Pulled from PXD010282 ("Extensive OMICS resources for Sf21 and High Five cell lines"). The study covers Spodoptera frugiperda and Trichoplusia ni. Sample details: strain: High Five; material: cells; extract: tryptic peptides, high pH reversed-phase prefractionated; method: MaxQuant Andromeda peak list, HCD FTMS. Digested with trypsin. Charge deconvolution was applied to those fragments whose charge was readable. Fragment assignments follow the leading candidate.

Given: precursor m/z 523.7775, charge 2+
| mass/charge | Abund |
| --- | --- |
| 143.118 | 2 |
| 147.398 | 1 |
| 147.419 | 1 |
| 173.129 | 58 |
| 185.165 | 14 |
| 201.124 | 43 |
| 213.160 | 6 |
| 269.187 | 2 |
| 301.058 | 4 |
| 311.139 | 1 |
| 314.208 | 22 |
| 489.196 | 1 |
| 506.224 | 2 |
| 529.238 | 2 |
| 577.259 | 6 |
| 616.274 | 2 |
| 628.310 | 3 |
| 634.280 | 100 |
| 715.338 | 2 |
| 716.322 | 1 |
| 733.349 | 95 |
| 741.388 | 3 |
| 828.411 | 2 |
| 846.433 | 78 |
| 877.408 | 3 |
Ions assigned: 506.224: y4, 577.259: y5 +A, 634.280: y6 +G, 733.349: y7 +V, 846.433: y8 +I, 201.124: b2 +SI, 314.208: b3 +I, 489.196: y4-NH3, 616.274: y6-H2O, 715.338: y7-H2O, 716.322: y7-NH3, 173.129: a2, 185.165: internal-IV-CO, 213.160: internal-IV
ID: SIIVGARDES
Conf.: 0.99
Monoisotopic mass: 1045.5404 Da
Error: +0.1 ppm
Intensity explained: 95%